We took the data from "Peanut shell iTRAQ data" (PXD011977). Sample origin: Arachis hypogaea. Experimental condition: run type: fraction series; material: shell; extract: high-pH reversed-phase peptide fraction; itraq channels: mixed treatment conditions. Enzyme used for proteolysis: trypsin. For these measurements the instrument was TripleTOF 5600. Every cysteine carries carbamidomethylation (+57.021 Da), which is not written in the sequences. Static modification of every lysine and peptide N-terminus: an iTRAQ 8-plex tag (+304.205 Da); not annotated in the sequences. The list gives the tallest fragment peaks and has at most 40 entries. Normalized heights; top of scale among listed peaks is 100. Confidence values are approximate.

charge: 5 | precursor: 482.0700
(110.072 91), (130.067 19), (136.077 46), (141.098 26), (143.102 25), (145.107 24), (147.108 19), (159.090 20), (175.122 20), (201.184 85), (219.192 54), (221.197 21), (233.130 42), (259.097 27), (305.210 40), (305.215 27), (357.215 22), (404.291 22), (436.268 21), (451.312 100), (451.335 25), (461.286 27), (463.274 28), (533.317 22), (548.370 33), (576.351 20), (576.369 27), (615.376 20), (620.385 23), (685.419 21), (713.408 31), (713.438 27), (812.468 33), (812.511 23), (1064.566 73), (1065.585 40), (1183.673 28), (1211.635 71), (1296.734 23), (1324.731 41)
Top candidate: GTLHVHDFIIPYEEK
Assignment confidence: fairly confident, 95%
Theoretical neutral mass: 2405.3205 Da
Precursor error: -2.8 ppm
Matched intensity: 48%
Cleavages seen: 7 of 14
Neutral mass: 2405.314 Da
Stretches of unproven order: G1-T2, V5-D7, I10-E14
Ions assigned: 110.072 = imm H, 136.077 = imm Y, 305.210 = tag ion, 357.215 = b4^2, 451.312 = y1, 463.274 = b2, 548.370 = a3, 576.369 = b3, 713.438 = b4, 1064.566 = b7, 1065.585 = y6-NH3, 1211.635 = b8, 1296.734 = a9, 1324.731 = b9